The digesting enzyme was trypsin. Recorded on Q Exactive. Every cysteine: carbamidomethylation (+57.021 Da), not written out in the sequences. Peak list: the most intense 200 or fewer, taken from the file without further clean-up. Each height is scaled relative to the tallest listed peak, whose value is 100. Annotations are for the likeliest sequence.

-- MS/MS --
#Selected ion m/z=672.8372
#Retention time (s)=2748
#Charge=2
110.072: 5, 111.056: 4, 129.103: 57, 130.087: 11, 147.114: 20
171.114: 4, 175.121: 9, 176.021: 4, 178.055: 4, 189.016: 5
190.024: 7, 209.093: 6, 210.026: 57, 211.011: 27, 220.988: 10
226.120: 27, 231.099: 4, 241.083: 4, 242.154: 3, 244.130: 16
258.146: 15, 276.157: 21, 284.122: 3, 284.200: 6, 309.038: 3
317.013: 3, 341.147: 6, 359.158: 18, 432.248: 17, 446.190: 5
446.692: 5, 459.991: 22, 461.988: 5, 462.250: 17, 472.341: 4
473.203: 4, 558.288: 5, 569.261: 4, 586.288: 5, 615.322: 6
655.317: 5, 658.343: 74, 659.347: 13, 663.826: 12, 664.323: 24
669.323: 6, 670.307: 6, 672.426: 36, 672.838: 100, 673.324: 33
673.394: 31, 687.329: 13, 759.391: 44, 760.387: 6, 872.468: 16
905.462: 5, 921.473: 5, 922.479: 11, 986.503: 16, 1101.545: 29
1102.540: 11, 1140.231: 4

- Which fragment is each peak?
  129.103: y1-H2O+
130.087: y1-NH3+
147.114: y1+
226.120: b2-H2O+
244.130: b2+
258.146: y2-H2O+
276.157: y2+
341.147: b3-H2O+
359.158: b3+
432.248: y4+
473.203: b4+
558.288: a5+
569.261: b5-NH3+
586.288: b5+
615.322: y11++
658.343: y6+
659.347: y6+ isotope
663.826: prec-H2O++
664.323: prec-NH3++
669.323: b6-H2O+
670.307: b6-NH3+
672.838: prec++
687.329: b6+
759.391: y7+
872.468: y8+
1101.545: y10+
1102.540: y10+ isotope

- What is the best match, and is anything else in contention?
  DKDNLTPEGVEK (0.99)

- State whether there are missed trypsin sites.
  Count: 1. Location: after K2.